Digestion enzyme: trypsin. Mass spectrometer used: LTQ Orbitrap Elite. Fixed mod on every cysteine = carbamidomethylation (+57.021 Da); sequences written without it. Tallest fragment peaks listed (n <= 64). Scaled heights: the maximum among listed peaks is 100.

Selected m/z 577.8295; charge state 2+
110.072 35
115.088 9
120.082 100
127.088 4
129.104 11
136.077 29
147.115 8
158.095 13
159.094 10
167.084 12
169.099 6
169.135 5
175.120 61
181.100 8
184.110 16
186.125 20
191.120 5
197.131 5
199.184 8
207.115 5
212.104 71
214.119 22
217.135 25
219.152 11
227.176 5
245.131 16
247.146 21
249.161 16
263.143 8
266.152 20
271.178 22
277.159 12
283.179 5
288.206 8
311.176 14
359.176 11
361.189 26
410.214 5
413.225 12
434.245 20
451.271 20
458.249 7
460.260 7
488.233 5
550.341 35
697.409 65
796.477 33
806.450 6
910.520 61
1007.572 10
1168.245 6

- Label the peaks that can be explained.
  - y1 +R, 175.120
- y2 +L, 288.206
- y3 +Y, 451.271
- y4 +V, 550.341
- y5 +F, 697.409
- y6 +V, 796.477
- y7 +N, 910.520
- y8 +P, 1007.572
- b2 +FP, 245.131
- b3 +N, 359.176
- b4 +V, 458.249
- y1-NH3, 158.095
- y2-NH3, 271.178
- y3-NH3, 434.245
- a2, 217.135
- int PN-CO, 184.110
- int NV-CO, 186.125
- int PN, 212.104
- int NV, 214.119
- int VF-CO, 219.152
- int VF, 247.146
- int YL-CO, 249.161
- int VY, 263.143
- int YL, 277.159
- int PNV, 311.176
- int NVF, 361.189
- int FVY, 410.214
- int NVFV, 460.260
- Imm-F, 120.082
- Imm-Y, 136.077

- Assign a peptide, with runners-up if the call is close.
  FPNVFVYLR [almost certain]

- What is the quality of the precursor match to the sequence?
  Using the theoretical m/z of 577.8215, one obtains an error of +13.9 ppm.

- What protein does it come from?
  Ectonucleotide pyrophosphatase/phosphodiesterase member 5 (CSKR_108515, A0A3R7G6G1, Clonorchis sinensis), residues 86 to 94.

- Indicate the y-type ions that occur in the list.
  y1, y2, y3, y4, y5, y6, y7 and y8.

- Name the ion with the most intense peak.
  Ion: Imm-F. m/z: 120.082. Corresponds to the immonium ion of phenylalanine.